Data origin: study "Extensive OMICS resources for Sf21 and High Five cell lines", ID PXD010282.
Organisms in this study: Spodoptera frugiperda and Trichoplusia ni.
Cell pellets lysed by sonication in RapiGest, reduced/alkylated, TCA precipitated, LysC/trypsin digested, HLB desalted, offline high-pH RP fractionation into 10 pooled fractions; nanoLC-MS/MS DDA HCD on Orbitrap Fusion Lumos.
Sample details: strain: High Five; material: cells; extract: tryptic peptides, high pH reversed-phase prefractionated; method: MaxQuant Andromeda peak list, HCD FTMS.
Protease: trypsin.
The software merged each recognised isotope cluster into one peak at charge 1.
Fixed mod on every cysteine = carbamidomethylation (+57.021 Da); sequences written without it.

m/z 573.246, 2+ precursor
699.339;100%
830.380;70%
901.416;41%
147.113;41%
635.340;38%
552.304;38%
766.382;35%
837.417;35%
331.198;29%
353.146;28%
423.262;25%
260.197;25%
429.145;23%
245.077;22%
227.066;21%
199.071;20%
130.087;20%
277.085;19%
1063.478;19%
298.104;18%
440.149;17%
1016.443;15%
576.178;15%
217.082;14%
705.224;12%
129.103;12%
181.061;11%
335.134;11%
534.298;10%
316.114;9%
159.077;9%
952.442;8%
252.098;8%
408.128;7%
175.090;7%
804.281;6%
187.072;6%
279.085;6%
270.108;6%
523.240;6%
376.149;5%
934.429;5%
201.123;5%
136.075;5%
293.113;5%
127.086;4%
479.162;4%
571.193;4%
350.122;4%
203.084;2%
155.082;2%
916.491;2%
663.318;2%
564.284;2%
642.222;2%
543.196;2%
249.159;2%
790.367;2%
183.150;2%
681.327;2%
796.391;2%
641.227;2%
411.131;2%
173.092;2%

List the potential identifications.
EDAMM[+15.9949]EYLK
Confidence: 99%

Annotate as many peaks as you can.
ion	m/z
y1	147.113
y2	260.197
y3	423.262
y4	552.304
y5	699.339
y6	830.380
y7	901.416
y8	1016.443
b2	245.077
b3	316.114
y1-H2O	129.103
y1-NH3	130.087
y4-H2O	534.298
y5-CH4SO	635.340
y5-H2O	681.327
y6-CH4SO	766.382
y7-CH4SO	837.417
y8-CH4SO	952.442
b2-H2O	227.066
b3-H2O	298.104
b4-H2O	429.145
b5-H2O	576.178
b6-H2O	705.224
a2	217.082
int. DA-CO	159.077
int. AM-CO	175.090
int. DA	187.072
int. AM	203.084
int. M[+15.9949]E	277.085
int. MM[+15.9949]	279.085
int. EY	293.113
int. AMM[+15.9949]	350.122
int. MM[+15.9949]E	408.128
int. M[+15.9949]EY	440.149
int. AMM[+15.9949]E	479.162
int. MM[+15.9949]EY	571.193
immonium Y	136.075

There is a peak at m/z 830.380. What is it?
You are looking at y6 at m/z 830.380, which corresponds to the last 6 residues (MMEYLK), charge 1+.

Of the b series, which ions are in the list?
b2 and b3.